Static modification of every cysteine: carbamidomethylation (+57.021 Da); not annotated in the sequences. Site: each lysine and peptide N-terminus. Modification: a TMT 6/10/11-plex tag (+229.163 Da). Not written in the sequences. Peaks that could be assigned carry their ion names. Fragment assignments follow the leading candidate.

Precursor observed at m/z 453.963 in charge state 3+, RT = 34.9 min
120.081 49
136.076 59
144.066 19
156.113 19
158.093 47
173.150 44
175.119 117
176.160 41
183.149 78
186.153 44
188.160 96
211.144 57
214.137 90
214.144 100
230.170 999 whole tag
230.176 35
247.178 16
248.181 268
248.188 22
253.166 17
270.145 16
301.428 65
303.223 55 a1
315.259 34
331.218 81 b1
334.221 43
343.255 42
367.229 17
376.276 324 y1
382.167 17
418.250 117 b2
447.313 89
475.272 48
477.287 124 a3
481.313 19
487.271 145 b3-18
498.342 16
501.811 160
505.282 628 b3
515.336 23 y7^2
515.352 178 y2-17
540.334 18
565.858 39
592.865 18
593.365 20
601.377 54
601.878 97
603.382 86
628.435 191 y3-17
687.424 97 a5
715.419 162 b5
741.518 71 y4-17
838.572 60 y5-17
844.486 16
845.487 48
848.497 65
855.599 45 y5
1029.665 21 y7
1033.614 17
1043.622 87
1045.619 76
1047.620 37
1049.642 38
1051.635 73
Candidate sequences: {"TSSPLLRK": "secure"}
Molecular formula: C55[13C]8H112N14[15N]2O16
Monoisotopic mass: 1358.8651 Da
Bonds covered: 5 of 7
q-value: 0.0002
Source protein: NADH:ubiquinone oxidoreductase core subunit V3 (Ndufv3, Q3U422)
Protein's organism: Mus musculus
Observed mass: 1358.867 Da
Residues the ladder does not order: P4-L5, L6-R7

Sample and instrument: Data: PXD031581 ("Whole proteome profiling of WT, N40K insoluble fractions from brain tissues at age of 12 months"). The sample comes from Mus musculus. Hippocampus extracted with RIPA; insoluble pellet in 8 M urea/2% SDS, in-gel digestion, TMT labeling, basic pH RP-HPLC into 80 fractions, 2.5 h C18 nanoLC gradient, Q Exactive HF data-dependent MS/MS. The sample: run type: fraction series; material: hippocampus; time: 12 months of age; extract: RIPA-insoluble fraction (8 M urea, 2% SDS); tmt mix: wild type and N40K transgenic; fraction: 25. The digestion used trypsin. The instrument in this experiment was Q Exactive HF; ions were fragmented by HCD.